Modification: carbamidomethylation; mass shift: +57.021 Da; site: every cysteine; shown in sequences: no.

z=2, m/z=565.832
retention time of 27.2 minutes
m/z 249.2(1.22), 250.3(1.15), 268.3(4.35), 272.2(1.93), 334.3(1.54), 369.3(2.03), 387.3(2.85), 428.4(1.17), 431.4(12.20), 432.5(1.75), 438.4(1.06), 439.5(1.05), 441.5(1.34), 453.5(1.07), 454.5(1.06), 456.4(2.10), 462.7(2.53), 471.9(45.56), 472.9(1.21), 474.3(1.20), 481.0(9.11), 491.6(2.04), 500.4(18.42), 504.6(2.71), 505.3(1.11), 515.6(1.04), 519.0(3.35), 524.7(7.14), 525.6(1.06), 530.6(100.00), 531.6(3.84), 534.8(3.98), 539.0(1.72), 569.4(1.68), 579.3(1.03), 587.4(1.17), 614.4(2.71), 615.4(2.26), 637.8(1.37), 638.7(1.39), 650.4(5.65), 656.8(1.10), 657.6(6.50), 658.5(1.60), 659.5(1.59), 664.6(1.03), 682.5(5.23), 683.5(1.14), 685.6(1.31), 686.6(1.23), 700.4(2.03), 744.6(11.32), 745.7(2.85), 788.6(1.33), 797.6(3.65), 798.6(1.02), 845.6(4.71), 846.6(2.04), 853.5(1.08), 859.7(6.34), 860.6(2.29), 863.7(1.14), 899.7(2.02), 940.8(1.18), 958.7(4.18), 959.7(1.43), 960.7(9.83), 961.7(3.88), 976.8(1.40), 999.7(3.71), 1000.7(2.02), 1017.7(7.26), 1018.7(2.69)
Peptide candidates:
* LGTDSILYLK[Label:13C(6)15N(2)], 0.99
Monoisotopic mass: 1129.6474 Da
Backbone bonds with an ion: 7 of 9
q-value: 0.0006
Species: Mus musculus
Fragment ions: 268.3 [y2] | 431.4 [y3] | 657.6 [y5] | 744.6 [y6] | 859.7 [y7] | 960.7 [y8] | 481.0 [y8^2] | 1017.7 [y9] | 387.3 [b4] | 700.4 [b7] | 471.9 [y8-18^2] | 999.7 [y9-18] | 500.4 [y9-18^2] | 369.3 [b4-18] | 456.4 [b5-18] | 682.5 [b7-18] | 845.6 [b8-18] | 958.7 [b9-18] | 432.5 [y3 iso1] | 658.5 [y5 iso1] | 683.5 [b7-18 iso1] | 745.7 [y6 iso1] | 846.6 [b8-18 iso1] | 860.6 [y7 iso1] | 959.7 [b9-18 iso1] | 961.7 [y8 iso1] | 1018.7 [y9 iso1]

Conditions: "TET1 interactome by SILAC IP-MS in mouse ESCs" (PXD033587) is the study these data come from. Material from Mus musculus was analysed. Recorded for this sample: material: embryonic stem cells; silac mix: empty vector IP (light) vs Tet1 FLAG IP (heavy). Digestion was done with trypsin. MS2 spectra: CID, acquired on LTQ Orbitrap Velos. Fragments were measured at unit resolution, so match them within 0.5 m/z.